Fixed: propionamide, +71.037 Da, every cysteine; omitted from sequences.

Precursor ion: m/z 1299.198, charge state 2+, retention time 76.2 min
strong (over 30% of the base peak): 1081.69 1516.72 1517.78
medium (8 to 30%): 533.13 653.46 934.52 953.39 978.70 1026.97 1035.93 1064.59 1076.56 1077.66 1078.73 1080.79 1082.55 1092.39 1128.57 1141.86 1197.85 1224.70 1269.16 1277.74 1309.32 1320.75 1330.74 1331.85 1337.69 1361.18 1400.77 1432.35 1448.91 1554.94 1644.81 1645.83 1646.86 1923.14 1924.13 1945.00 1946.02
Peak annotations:
1320.75 → y12
1516.72 → y14 +PV
1645.83 → y15 +E
1945.00 → y18 +NNA
653.46 → b6
1081.69 → b10
1277.74 → b12 +PV
1923.14 → b18
934.52 → b9-H2O
1064.59 → b10-NH3
1082.55 → b10 13C
1517.78 → y14 13C
1646.86 → y15 13C
1924.13 → b18 13C
1946.02 → y18 13C
Candidate: IVDILVNNAEPVEFGQALFLVEPA (prob. 60%)
Observed mass: 2596.381 Da

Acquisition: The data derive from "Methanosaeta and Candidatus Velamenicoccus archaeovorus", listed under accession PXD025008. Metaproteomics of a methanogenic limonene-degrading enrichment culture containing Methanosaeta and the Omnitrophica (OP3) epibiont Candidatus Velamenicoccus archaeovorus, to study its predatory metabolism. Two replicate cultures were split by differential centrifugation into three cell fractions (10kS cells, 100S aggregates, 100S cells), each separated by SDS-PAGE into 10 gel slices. Sample details: run type: fraction series; organism: Methanosaeta and Candidatus Velamenicoccus archaeovorus (enrichment culture); material: cells; medium: methanogenic medium with limonene as carbon source; extract: 10 000 S pellet (10kS cells); fraction: gel slice 10. Proteins were digested with trypsin. Run on LTQ Orbitrap Velos, fragmented with CID. Low-resolution MS/MS; allow 0.5 m/z on fragment masses.